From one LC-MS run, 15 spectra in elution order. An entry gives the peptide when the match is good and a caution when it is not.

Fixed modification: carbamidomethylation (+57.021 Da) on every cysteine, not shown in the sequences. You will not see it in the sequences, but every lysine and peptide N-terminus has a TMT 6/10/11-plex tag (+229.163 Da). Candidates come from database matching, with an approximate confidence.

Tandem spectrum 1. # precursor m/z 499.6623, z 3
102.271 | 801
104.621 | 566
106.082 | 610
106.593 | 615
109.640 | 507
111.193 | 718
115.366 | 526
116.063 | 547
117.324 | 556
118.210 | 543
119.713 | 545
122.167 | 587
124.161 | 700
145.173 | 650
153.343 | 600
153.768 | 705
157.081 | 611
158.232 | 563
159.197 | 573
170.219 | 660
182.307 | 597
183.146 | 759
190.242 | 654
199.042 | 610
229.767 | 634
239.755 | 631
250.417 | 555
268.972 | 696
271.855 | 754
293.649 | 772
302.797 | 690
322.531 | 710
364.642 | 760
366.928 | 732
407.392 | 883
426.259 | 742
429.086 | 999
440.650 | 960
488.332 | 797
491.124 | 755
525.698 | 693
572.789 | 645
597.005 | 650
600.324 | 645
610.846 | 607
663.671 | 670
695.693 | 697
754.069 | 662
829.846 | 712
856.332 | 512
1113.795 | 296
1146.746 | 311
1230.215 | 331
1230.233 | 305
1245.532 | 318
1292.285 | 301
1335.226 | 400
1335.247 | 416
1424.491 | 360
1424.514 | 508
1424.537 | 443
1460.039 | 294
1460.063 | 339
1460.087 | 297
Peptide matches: no confident match
Neutral mass: 1495.965 Da

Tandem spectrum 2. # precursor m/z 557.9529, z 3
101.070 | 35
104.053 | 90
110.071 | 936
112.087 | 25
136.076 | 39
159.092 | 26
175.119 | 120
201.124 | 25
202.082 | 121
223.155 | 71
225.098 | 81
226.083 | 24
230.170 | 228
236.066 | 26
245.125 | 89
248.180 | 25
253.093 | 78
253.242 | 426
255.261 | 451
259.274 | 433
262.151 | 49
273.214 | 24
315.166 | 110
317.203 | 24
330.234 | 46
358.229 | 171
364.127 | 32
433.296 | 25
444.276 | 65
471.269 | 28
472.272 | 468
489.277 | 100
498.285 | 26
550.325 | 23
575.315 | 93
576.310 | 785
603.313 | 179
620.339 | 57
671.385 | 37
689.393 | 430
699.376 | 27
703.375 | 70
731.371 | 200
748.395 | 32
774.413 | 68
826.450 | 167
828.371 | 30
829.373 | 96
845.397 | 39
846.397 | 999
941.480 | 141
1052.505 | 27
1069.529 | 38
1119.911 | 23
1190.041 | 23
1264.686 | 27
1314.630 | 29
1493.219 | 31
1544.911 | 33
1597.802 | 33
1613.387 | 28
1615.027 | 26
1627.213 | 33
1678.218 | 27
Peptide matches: none found
Neutral mass: 1670.837 Da

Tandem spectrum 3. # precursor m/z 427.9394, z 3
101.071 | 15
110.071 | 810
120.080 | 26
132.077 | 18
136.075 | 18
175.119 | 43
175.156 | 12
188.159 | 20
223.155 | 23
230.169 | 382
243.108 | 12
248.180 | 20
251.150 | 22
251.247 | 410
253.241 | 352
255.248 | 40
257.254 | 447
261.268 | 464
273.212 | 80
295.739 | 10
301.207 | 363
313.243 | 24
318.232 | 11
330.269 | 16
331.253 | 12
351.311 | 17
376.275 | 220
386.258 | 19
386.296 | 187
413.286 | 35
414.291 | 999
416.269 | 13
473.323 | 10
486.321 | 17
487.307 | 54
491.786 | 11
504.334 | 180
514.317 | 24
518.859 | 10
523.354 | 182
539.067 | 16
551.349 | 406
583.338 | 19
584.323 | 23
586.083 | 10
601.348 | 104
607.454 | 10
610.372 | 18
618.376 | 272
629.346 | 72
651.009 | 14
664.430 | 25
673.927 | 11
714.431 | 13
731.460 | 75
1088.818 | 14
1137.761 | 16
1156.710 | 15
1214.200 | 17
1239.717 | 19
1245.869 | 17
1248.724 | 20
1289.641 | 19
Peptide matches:
1. AIHLNQK, 45%
2. ALHLNQK, 45%
Neutral mass: 1280.796 Da
Fragment ions, assuming the first: y1 = 376.28; y2 = 504.33; y3 = 618.38; y4 = 731.46; b1 = 301.21; b2 = 414.29; b3 = 551.35; b4 = 664.43; y2-H2O = 486.32; y2-NH3 = 487.31; y3-NH3 = 601.35; y4-NH3 = 714.43; a1 = 273.21; a2 = 386.30; a3 = 523.35; internal IH-CO = 223.16; internal NQ = 243.11; internal IH = 251.15; imm Q = 101.07; imm H = 110.07; cleaved tag = 230.17

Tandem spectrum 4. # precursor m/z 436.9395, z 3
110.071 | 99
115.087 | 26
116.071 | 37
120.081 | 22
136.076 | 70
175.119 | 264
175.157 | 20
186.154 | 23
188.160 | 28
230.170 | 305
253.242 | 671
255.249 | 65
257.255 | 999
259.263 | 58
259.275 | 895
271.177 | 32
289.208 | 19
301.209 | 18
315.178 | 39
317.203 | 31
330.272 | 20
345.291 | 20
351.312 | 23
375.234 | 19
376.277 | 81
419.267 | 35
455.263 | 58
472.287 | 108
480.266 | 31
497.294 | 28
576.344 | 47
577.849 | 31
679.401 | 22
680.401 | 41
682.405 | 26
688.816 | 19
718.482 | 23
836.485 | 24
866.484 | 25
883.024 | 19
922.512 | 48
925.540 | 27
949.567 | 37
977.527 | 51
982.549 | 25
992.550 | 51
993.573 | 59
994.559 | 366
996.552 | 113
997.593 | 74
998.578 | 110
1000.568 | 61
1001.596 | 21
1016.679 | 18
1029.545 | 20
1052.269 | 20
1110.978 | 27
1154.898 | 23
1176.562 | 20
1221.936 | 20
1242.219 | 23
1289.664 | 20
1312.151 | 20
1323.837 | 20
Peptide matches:
1. SYKPSIR, 70%
Neutral mass: 1307.797 Da
Fragment ions: y1 = 175.12; y3 = 375.23; y4 = 472.29; b1 = 317.20; b2 = 480.27; b3++ = 419.27; y2-NH3 = 271.18; y4-NH3 = 455.26; a1 = 289.21; imm Y = 136.08; cleaved tag = 230.17

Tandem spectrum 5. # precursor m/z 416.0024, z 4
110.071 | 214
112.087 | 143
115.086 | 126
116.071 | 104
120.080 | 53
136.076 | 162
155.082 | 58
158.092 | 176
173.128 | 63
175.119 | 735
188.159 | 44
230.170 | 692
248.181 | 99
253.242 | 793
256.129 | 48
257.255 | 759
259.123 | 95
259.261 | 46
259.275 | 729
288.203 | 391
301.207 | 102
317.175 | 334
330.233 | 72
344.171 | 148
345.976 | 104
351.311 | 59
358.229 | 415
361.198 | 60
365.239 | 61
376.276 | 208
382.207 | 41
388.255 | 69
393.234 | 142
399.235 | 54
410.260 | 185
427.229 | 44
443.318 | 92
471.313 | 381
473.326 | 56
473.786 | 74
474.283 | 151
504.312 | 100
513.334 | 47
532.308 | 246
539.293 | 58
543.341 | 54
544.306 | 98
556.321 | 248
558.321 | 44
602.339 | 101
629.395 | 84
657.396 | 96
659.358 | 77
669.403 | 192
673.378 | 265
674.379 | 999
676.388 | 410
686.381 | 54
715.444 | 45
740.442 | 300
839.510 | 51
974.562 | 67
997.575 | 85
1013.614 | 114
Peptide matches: no reliable match
Neutral mass: 1659.980 Da

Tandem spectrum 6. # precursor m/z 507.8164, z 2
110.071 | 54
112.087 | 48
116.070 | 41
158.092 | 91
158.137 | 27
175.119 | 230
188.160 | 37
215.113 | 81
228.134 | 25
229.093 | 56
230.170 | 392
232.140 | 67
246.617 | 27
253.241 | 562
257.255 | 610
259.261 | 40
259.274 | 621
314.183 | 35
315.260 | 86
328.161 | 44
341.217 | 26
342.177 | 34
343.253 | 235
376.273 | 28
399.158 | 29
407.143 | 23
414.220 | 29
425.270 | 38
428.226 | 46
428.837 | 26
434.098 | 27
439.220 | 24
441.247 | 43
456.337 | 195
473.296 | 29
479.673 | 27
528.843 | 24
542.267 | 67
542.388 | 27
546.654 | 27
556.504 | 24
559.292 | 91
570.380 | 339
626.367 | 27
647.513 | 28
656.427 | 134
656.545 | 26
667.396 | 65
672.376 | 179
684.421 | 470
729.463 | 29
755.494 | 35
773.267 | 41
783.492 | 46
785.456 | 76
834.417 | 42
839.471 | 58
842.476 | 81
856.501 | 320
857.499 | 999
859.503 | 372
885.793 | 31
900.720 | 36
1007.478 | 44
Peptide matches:
1. LINNVGR, 85%
Formula: C41[13C]4H80N13[15N]O12
Precursor error: -0.2 ppm
Neutral mass: 1013.618 Da
Residues whose order the peaks leave open: none
Fragment ions: y1 = 175.12; y2 = 232.14; y5 = 559.29; y6 = 672.38; b1 = 343.25; b2 = 456.34; b3 = 570.38; b4 = 684.42; b5 = 783.49; y1-NH3 = 158.09; y2-NH3 = 215.11; y3-NH3 = 314.18; y4-NH3 = 428.23; y5-NH3 = 542.27; b4-NH3 = 667.40; a1 = 315.26; a3 = 542.39; a4 = 656.43; a5 = 755.49; internal NNV = 328.16; internal INN = 342.18; internal INNV = 441.25; imm R-NH3 = 112.09; cleaved tag = 230.17

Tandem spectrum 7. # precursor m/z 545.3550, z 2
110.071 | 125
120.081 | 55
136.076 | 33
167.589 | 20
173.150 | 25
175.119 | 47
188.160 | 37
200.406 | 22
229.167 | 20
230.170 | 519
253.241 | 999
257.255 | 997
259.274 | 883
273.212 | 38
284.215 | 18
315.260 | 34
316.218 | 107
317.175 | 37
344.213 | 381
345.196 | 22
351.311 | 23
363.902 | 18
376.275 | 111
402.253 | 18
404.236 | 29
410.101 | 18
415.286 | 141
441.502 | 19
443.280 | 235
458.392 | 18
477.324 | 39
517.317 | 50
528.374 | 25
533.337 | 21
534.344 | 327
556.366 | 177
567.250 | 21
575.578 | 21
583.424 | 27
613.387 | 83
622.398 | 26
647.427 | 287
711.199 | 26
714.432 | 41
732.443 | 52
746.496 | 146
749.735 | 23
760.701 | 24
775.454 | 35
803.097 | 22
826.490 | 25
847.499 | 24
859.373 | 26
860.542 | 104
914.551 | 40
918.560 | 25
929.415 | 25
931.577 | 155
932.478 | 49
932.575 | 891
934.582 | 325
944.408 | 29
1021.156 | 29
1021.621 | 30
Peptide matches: not identified
Neutral mass: 1088.695 Da

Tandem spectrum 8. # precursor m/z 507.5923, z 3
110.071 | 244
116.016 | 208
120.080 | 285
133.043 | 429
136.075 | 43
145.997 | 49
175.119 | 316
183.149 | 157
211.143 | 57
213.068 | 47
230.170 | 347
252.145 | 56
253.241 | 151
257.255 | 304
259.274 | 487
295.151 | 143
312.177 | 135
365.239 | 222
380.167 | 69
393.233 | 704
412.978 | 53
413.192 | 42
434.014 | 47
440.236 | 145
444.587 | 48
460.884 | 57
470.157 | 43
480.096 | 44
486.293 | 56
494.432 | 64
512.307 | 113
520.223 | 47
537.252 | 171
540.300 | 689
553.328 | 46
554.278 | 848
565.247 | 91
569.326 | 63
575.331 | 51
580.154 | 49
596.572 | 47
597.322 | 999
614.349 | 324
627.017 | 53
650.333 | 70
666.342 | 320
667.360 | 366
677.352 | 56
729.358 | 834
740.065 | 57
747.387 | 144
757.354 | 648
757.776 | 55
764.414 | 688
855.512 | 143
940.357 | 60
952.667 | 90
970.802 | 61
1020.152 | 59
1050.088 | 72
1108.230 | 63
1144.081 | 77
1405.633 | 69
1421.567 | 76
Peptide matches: no confident match
Neutral mass: 1519.755 Da

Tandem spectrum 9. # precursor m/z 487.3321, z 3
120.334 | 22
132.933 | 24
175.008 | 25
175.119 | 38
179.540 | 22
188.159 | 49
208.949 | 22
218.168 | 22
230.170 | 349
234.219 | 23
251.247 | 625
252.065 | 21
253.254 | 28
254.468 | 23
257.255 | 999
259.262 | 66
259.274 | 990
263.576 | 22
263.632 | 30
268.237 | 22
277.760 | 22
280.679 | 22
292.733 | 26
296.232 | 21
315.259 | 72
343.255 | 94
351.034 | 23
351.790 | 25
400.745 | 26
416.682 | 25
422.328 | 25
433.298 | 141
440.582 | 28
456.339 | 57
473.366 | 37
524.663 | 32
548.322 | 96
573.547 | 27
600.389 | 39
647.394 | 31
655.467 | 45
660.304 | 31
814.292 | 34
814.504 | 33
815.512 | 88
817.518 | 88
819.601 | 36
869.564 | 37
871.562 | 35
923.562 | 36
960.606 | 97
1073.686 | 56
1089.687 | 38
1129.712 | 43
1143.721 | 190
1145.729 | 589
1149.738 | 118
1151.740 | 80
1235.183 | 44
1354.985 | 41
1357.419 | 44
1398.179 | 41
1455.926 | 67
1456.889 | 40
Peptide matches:
1. LIKVDGK, 80%
Neutral mass: 1458.974 Da
Fragment ions: y2 = 433.30; y3 = 548.32; y4 = 647.39; b1 = 343.26; b2 = 456.34; a1 = 315.26; cleaved tag = 230.17

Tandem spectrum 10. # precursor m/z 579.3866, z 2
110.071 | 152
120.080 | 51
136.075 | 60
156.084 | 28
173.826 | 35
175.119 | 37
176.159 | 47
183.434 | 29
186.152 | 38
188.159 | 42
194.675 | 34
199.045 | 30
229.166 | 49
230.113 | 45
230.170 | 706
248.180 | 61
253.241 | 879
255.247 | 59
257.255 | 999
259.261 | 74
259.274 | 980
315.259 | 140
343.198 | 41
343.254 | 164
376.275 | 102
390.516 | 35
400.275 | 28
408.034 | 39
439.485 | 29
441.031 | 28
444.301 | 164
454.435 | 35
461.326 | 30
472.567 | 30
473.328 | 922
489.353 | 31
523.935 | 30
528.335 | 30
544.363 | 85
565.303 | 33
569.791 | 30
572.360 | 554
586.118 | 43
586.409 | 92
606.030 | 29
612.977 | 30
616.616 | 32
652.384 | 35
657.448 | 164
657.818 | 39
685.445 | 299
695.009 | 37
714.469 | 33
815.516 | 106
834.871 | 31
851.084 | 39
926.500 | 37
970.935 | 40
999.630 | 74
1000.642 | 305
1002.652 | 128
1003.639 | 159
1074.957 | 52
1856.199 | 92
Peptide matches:
1. ITGALPK, 90%
Formula: C48[13C]8H98N10[15N]2O13
Precursor error: +0.1 ppm
Neutral mass: 1156.759 Da
Residues whose order the peaks leave open: none
Fragment ions: y1 = 376.28; y2 = 473.33; y3 = 586.41; y4 = 657.45; y5 = 714.47; y6 = 815.52; b1 = 343.25; b2 = 444.30; b4 = 572.36; b5 = 685.45; a1 = 315.26; a4 = 544.36; internal TGA = 230.11; internal TGAL = 343.20; cleaved tag = 230.17

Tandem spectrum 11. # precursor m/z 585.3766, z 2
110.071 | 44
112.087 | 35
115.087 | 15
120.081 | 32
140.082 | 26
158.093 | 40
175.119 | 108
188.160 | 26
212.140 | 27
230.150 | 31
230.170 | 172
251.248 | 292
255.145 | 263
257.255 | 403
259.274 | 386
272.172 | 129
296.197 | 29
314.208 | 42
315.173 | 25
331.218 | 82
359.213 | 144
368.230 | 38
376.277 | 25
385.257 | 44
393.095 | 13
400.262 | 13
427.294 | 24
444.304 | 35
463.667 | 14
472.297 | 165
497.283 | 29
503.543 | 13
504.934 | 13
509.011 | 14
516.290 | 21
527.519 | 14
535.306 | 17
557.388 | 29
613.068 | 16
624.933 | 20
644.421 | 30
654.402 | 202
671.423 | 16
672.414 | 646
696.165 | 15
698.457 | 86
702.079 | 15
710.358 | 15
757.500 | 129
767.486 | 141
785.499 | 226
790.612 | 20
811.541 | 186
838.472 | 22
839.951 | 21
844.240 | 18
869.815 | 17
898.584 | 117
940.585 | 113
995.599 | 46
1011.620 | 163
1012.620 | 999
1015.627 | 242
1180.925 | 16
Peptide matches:
1. ELLSILPR, 45%
2. ELLSLLPR, 45%
Neutral mass: 1168.739 Da
Fragment ions, assuming the first: y1 = 175.12; y2 = 272.17; y3 = 385.26; y6 = 698.46; y7 = 811.54; b1 = 359.21; b2 = 472.30; b4 = 672.41; b5 = 785.50; b6 = 898.58; y1-NH3 = 158.09; y2-NH3 = 255.15; y3-NH3 = 368.23; b4-H2O = 654.40; b5-H2O = 767.49; a1 = 331.22; a2 = 444.30; a3 = 557.39; a4 = 644.42; a5 = 757.50; internal LLS-H2O = 296.20; internal LLS = 314.21; internal LLSI = 427.29; imm R-NH3 = 112.09; cleaved tag = 230.17

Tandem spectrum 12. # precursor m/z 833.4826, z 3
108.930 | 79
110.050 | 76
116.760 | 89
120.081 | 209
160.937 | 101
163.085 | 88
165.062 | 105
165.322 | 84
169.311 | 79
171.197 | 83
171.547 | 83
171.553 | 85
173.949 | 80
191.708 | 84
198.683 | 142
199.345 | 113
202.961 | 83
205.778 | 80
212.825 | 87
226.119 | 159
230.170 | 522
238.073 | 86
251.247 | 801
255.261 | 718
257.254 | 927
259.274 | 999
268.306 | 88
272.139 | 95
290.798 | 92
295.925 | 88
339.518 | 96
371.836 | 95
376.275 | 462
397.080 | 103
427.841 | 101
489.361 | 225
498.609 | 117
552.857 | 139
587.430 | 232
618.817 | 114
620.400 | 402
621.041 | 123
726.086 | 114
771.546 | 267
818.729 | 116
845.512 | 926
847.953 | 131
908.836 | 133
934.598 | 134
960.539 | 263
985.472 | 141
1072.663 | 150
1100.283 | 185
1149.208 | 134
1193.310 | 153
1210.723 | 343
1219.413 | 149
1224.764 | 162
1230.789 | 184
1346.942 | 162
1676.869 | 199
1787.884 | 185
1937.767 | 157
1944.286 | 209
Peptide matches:
1. KIAYFEQSIDPQMLK, 98%
Formula: C107[13C]12H191N22[15N]3O30S
Precursor error: +1.5 ppm
Neutral mass: 2497.426 Da
Residues whose order the peaks leave open: I2-A3, Y4-E6, Q7-I9, P11-Q12
Fragment ions: y1 = 376.28; y2 = 489.36; y3 = 620.40; y5 = 845.51; y6 = 960.54; b1 = 587.43; b3 = 771.55; b6 = 1210.72; imm F = 120.08; cleaved tag = 230.17

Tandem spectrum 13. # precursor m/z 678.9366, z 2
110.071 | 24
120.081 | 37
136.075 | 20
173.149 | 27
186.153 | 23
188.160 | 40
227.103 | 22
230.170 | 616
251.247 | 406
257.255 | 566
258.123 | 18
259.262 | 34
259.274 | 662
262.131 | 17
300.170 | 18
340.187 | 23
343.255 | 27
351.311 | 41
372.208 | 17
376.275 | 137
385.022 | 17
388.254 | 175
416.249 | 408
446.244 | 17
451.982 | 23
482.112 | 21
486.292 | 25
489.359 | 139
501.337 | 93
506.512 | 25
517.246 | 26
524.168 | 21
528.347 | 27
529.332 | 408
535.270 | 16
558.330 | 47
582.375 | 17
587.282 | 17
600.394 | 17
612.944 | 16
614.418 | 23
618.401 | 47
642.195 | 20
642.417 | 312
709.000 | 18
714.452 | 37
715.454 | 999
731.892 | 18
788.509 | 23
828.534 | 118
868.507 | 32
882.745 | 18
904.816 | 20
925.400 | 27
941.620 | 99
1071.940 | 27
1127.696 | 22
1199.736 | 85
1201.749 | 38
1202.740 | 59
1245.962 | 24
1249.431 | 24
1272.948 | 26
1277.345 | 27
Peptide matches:
1. WIIPELK, 95%
Formula: C61[13C]8H111N11[15N]2O14
Precursor error: +0.3 ppm
Neutral mass: 1355.859 Da
Residues whose order the peaks leave open: none
Fragment ions: y1 = 376.28; y2 = 489.36; y3 = 618.40; y4 = 715.45; y5 = 828.53; y6 = 941.62; b1 = 416.25; b2 = 529.33; b3 = 642.42; b5 = 868.51; y3-H2O = 600.39; a1 = 388.25; a2 = 501.34; a3 = 614.42; internal PE = 227.10; internal IPE = 340.19; cleaved tag = 230.17

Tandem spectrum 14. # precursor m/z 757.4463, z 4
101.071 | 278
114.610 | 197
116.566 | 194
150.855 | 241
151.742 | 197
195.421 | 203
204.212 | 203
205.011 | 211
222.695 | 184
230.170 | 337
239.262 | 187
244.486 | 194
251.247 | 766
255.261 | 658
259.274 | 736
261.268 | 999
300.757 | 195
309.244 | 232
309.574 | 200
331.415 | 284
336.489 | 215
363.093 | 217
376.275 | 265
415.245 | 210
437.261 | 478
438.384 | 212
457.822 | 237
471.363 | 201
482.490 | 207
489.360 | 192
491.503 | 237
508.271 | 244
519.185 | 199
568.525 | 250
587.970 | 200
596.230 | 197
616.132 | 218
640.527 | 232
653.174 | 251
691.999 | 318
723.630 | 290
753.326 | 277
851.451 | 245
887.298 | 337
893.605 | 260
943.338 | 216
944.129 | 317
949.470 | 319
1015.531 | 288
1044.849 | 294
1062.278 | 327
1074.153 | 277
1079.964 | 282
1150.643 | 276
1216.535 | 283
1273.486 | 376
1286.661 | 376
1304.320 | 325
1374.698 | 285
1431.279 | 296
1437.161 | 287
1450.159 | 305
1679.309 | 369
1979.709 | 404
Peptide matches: not identified
Neutral mass: 3025.756 Da

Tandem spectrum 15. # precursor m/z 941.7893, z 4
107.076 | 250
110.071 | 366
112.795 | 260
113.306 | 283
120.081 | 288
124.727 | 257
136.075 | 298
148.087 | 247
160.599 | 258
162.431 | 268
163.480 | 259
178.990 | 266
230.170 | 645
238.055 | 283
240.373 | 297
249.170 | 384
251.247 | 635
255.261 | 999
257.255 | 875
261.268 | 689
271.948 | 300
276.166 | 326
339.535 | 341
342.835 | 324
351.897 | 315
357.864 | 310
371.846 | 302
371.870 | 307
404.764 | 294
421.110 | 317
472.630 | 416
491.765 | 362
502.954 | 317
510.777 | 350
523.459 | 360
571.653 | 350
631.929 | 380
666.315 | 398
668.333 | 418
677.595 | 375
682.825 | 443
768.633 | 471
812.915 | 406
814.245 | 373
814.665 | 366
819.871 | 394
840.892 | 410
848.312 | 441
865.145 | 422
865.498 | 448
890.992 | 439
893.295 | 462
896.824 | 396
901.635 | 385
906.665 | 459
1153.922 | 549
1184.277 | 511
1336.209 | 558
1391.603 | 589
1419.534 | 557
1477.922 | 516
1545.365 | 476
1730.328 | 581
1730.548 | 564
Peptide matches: not identified
Neutral mass: 3763.128 Da

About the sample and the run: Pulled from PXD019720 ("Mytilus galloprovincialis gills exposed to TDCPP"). The sample is from Mytilus galloprovincialis. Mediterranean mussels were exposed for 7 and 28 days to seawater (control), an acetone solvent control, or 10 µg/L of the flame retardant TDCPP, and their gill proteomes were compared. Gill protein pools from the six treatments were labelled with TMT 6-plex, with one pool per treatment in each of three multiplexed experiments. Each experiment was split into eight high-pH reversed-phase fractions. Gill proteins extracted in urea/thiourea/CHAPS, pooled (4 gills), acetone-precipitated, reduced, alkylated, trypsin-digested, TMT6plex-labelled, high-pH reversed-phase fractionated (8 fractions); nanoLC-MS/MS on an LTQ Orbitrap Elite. Experimental condition: run type: fraction series; material: gills; mixed conditions: control, solvent control (acetone) and TDCPP 10 µg/L at 7 and 28 days; extract: high pH reversed-phase peptide fraction; fraction: fraction 7. Proteins were cut into peptides with trypsin. Run on LTQ Orbitrap Elite.